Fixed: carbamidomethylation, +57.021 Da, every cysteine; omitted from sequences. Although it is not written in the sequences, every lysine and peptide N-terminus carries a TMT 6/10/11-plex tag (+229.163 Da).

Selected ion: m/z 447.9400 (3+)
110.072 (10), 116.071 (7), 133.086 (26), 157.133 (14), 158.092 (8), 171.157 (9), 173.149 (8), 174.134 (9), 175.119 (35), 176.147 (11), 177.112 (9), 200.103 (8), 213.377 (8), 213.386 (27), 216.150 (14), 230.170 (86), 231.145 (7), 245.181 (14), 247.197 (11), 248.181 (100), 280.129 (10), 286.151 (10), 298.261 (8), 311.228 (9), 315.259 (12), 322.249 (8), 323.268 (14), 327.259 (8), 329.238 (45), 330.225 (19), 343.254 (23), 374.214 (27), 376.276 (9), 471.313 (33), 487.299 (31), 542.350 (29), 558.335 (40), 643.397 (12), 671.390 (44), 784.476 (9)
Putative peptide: IQAELAIAQR, probability 99%
Molecular formula: C56[13C]4H105N16[15N]O17
Precursor error: +0.2 ppm
Matched intensity: 49%
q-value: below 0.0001
Measured neutral mass: 1340.798 Da
Order not fixed by the main ion series: A8-Q9
Fragment ions:
110.072 10 unassigned
116.071 7 unassigned
133.086 26 unassigned
157.133 14 unassigned
158.092 8 y1-NH3
171.157 9 unassigned
173.149 8 unassigned
174.134 9 unassigned
175.119 35 y1
176.147 11 unassigned
177.112 9 unassigned
200.103 8 unassigned
213.377 8 unassigned
213.386 27 unassigned
216.150 14 unassigned
230.170 86 tag ion
231.145 7 unassigned
245.181 14 unassigned
247.197 11 unassigned
248.181 100 unassigned
280.129 10 unassigned
286.151 10 y2-NH3
298.261 8 unassigned
311.228 9 unassigned
315.259 12 a1
322.249 8 unassigned
323.268 14 unassigned
327.259 8 unassigned
329.238 45 unassigned
330.225 19 unassigned
343.254 23 b1
374.214 27 y3
376.276 9 unassigned
471.313 33 b2
487.299 31 y4
542.350 29 b3
558.335 40 y5
643.397 12 a4
671.390 44 b4
784.476 9 b5

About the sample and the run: The sample comes from Synechococcus elongatus PCC 7942 = FACHB-805. Conditions of this sample: strain: PCC 7942; method: TMT labelling, nanoLC-MS/MS Q Exactive HF-X, HCD DDA; mixed conditions: uninduced, 2 h induced, 4 h induced degron system (3 replicates each). Cleavage enzyme: trypsin.